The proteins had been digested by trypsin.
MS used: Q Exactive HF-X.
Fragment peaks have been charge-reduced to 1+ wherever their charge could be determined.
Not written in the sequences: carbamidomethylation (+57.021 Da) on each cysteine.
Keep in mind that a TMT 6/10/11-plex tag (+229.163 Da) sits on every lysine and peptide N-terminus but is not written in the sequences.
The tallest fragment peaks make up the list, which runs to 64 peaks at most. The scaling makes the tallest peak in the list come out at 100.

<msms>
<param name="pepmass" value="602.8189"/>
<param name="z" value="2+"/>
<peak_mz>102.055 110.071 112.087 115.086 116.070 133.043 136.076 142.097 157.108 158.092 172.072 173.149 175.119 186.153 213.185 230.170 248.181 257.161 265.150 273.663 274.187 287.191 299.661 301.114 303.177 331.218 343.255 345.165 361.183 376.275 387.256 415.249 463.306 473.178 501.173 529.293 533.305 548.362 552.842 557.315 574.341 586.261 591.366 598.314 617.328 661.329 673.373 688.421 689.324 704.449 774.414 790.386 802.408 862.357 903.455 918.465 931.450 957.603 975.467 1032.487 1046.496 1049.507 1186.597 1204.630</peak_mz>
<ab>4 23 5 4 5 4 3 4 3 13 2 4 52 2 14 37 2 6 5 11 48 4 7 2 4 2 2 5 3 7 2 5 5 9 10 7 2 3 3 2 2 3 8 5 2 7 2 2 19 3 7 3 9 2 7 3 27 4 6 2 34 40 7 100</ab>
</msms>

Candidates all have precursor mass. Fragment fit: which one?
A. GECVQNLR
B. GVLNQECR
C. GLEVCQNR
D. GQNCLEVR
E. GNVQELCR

D fits best.

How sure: very high, 99%
Fragment matches:
175.119  y1
274.187  y2
790.386  y6
287.191  b1
415.249  b2
529.293  b3
689.324  b4
802.408  b5
931.450  b6
157.108  y1-H2O
158.092  y1-NH3
257.161  y2-NH3
387.256  a2
661.329  a4
774.414  a5
903.455  a6
1204.630  p
102.055  immonium E
112.087  immonium R-NH3
133.043  immonium C(cam)
230.170  whole tag